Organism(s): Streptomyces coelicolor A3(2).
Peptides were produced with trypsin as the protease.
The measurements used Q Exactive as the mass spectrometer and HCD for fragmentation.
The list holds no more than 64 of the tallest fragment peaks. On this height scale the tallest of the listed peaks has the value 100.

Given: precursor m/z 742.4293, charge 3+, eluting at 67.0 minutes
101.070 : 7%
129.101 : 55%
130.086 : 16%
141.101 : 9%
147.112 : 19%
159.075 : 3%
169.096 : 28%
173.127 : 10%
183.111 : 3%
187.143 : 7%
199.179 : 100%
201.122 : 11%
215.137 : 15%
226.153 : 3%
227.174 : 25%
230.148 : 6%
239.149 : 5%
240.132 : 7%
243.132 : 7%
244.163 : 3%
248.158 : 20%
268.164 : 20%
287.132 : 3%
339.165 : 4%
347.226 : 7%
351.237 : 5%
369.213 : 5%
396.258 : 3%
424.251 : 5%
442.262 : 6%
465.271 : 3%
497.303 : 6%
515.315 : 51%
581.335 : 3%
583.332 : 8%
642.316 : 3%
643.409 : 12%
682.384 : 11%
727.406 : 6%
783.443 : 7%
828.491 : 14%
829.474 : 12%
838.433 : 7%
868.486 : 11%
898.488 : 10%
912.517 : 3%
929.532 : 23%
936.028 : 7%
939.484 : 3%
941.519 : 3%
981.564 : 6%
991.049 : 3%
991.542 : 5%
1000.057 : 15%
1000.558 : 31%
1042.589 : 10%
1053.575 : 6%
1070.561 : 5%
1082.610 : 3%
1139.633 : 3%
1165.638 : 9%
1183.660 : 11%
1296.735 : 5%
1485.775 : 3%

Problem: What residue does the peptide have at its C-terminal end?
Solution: K, lysine.

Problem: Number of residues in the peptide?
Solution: 21 residues long.

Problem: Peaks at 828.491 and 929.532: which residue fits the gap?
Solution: Measured gap 101.041 versus residue mass 101.048: a match to threonine (T).

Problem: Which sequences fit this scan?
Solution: LIEGAIRDLTTITGQKPAVTK
ID confidence: 99%
Other contenders: none

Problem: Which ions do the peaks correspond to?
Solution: a2 (199.179), y1-H2O (129.101), y5 (515.315), y19²⁺ 13C (1000.558), int(PA) (169.096), b2 (227.174), y9 (929.532), y2 (248.158), int(PAV) (268.164), y1 (147.112), y1-NH3 (130.086), y19²⁺ (1000.057), int(LT) (215.137), y8 (828.491), y6 (643.409), b11 (1183.660), y4-NH3²⁺ (201.122), b8 (868.486), b11-H2O (1165.638), int(PA-CO) (141.101), b11-H2O²⁺ (583.332), y3 (347.226), int(LT-CO) (187.143), immonium Q (101.070), int(IE) (243.132), b9 (981.564), y2-H2O (230.148), y5-H2O (497.303), b12 (1296.735), int(PAVT) (369.213), y19-NH3²⁺ (991.542), y19-H2O²⁺ (991.049), b10 (1082.610), y9²⁺ (465.271), int(TG) (159.075), int(KPAV) (396.258), int(KP) (226.153), int(TGQ) (287.132), y9-NH3 (912.517)

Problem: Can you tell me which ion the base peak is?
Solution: m/z 199.179 corresponds to a2, i.e. the first 2 residues (LI), charge 1+, minus CO.